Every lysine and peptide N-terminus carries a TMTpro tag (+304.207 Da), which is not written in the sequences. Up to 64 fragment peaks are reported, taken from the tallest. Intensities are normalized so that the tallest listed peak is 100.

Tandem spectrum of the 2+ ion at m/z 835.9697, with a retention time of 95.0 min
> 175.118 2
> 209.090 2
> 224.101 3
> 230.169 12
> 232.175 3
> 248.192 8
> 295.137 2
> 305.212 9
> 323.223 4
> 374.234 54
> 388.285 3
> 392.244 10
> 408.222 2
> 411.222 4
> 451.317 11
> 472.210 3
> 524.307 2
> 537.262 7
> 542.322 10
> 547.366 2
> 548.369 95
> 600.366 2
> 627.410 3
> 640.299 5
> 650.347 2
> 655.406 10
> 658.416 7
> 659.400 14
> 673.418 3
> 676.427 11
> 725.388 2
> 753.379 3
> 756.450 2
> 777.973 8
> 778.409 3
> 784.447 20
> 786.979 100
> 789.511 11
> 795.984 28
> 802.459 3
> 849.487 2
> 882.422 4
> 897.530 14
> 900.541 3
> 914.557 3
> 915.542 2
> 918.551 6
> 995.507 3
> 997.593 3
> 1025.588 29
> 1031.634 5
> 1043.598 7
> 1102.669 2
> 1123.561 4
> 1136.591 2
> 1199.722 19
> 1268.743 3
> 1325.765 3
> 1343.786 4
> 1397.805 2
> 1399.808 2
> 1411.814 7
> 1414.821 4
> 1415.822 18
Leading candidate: S[Phospho]PALEIQPK [99%]
Explained intensity: 64%; Bonds covered: 8 of 8; Stretches of unproven order: none
Peak assignments: 451.317 is y1; 548.369 is y2; 676.427 is y3; 789.511 is y4; 918.551 is y5; 1031.634 is y6; 1102.669 is y7; 1199.722 is y8; 600.366 is y8^2; 472.210 is b1; 640.299 is b3; 753.379 is b4; 882.422 is b5; 995.507 is b6; 1123.561 is b7; 658.416 is y3-H2O; 659.400 is y3-NH3; 900.541 is y5-H2O; 542.322 is b3-H3PO4; 655.406 is b4-H3PO4; 784.447 is b5-H3PO4; 897.530 is b6-H3PO4; 1025.588 is b7-H3PO4; 725.388 is a4; 786.979 is parent-H3PO4^2; 411.222 is PALE internal; 524.307 is PALEI internal; 305.212 is tag ion

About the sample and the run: Experimental condition: fraction: 7. Peptides were generated by digestion with trypsin. Spectra were acquired by HCD fragmentation.